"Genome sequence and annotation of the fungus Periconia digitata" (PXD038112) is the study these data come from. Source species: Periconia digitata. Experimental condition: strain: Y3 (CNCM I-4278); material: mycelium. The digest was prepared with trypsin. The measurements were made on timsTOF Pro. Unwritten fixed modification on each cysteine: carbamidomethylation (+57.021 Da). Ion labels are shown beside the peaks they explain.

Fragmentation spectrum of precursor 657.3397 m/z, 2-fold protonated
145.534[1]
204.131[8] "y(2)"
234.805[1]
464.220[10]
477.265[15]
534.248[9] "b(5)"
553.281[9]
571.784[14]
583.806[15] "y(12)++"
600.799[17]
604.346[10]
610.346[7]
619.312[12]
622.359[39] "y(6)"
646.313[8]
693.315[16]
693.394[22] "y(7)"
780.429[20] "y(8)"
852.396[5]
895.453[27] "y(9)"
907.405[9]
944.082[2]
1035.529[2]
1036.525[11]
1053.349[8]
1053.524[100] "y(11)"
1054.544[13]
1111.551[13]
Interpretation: FLGTDSAPHALGK 99%
Elemental formula: C59H92N16O18
Precursor error: -9.7 ppm
Explained intensity: 57%
Species: Periconia digitata
Observed mass: 1312.665 Da
Specificity: one end was not made by the enzyme